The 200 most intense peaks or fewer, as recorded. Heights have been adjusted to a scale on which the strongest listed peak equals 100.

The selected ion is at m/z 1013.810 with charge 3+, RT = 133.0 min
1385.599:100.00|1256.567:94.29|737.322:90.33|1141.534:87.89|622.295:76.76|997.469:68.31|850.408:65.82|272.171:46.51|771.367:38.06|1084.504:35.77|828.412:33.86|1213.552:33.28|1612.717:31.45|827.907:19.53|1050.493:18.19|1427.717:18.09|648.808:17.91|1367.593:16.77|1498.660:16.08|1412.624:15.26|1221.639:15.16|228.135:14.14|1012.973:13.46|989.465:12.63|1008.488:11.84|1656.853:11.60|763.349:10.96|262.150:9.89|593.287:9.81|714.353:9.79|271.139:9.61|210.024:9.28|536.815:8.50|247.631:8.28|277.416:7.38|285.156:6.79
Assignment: AQAGDTLHQQYTLNLEDGSFIDSSWSR, 0.99
Modifications: none
Calculated monoisotopic mass: 3038.4006 Da
Observed mass: 3038.408 Da
Stretches of unproven order: A1-A3, G4-Q10, T12-L13, S23-W25, S26-R27
Marked peaks: internal LN at 228.14, y2 at 262.15, b3 at 271.14, y5 at 622.30, b12-H2O²⁺ at 648.81, b13²⁺ at 714.35, y6 at 737.32, b14²⁺ at 771.37, b15²⁺ at 827.91, b15²⁺ iso1 at 828.41, y7 at 850.41, y8 at 997.47, b10 at 1050.49, y9 at 1084.50, y10 at 1141.53, b11 at 1213.55, y11 at 1256.57, y12-H2O at 1367.59, y12 at 1385.60, b13 at 1427.72, y13 at 1498.66, y14 at 1612.72

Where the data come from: Sample origin: Caenorhabditis elegans. Sample details: material: whole worms; extract: tryptic digest of worm lysate. Digested with trypsin. The instrument was Q Exactive.